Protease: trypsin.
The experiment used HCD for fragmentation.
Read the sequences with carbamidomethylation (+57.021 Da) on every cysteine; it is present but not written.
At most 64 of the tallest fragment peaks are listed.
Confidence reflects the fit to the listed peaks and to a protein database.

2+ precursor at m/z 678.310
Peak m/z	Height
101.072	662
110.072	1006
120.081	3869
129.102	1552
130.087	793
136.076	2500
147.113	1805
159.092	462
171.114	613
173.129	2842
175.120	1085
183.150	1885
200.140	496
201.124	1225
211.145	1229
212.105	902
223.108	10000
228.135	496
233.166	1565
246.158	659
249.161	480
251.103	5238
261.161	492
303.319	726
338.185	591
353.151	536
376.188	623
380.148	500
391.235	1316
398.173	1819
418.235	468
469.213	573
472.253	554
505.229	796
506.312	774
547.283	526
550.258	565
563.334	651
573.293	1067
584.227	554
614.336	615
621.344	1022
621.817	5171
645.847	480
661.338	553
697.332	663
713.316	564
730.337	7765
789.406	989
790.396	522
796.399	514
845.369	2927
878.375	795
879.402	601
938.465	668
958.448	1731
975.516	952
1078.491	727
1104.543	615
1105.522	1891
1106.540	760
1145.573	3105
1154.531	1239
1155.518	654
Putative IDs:
1. SYFIDPQNEDK - 0.99
PTMs: none | Monoisotopic mass: 1354.6041 Da | Share of listed intensity explained: 52% | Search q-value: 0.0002
Fragment matches:
| m/z | ion |
|---|---|
| 223.108 | a2 |
| 730.337 | y6 |
| 251.103 | b2 |
| 120.081 | imm(F) |
| 845.369 | y7 |
| 136.076 | imm(Y) |
| 1105.522 | y9 |
| 398.173 | b3 |
| 147.113 | y1 |
| 958.448 | y8 |
| 233.166 | int. FI-CO |
| 129.102 | y1-H2O |
| 505.229 | y4 |
| 130.087 | y1-NH3 |
| 101.072 | imm(Q) |
| 376.188 | int. FID |
| 713.316 | y6-NH3 |
| 261.161 | int. FI |